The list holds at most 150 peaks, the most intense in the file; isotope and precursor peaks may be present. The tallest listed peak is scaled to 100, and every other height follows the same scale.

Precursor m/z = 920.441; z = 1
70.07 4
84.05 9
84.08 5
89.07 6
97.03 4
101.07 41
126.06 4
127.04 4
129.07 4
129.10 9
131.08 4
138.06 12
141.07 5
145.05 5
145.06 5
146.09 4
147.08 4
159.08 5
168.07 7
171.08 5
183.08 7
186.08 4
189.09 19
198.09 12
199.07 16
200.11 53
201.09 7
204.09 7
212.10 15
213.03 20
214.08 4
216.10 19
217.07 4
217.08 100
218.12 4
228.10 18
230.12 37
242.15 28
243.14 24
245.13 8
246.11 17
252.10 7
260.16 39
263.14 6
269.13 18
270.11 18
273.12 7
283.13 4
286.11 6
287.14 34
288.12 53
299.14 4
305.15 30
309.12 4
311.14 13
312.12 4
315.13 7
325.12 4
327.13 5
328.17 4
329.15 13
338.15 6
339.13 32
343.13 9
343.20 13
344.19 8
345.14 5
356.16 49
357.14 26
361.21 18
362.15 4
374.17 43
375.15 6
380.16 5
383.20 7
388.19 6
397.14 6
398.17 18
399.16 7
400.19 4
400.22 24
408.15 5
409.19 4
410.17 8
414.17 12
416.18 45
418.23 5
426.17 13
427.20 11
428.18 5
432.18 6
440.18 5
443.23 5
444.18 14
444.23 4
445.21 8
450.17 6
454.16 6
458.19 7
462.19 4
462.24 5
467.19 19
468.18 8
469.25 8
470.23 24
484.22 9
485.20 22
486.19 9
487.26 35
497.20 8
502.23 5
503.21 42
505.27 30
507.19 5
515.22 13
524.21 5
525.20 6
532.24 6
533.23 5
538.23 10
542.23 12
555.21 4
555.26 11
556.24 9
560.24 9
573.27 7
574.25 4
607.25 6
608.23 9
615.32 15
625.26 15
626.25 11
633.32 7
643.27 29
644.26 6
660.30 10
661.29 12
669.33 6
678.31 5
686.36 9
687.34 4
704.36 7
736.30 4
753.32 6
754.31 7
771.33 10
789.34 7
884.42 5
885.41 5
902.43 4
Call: SEAQSGTQL, probability 0.99
Modifications: none; Elemental formula: C36H61N11O17; Backbone bonds with an ion: 7 of 8; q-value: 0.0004
Peak annotations: Imm-E-H2O at 84.05; Imm-Q at 101.07; a2 at 189.09; b2 at 217.08; internal SGT-H2O at 228.10; y2-H2O at 242.15; internal SGT at 246.11; y2 at 260.16; internal AQS-H2O at 269.13; internal QSG at 273.12; internal AQS at 287.14; b3 at 288.12; internal EAQ-H2O at 311.14; internal EAQ at 329.15; y3-H2O at 343.20; y3 at 361.21; internal QSGT at 374.17; a4 at 388.19; b4-H2O at 398.17; b4-NH3 at 399.16; y4-H2O at 400.22; b4 at 416.18; y4 at 418.23; b5-H2O at 485.20; b5-NH3 at 486.19; y5-H2O at 487.26; b5 at 503.21; y5 at 505.27; a6 at 532.24; b6-H2O at 542.23; b6 at 560.24; y6-H2O at 615.32; y6 at 633.32; b7-H2O at 643.27; b7-NH3 at 644.26; b7 at 661.29; y7-H2O at 686.36; y7-NH3 at 687.34; y7 at 704.36; b8-H2O at 771.33; b8 at 789.34; parent-H2O at 902.43

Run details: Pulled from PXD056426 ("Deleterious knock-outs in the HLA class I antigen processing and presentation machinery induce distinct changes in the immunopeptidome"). The material is from Homo sapiens. Experimental condition: strain: HAP1; material: cultured cells; extract: HLA class I immunopeptides (W6/32 immunoprecipitation). Protease: none. These are HCD spectra acquired on Q Exactive HF.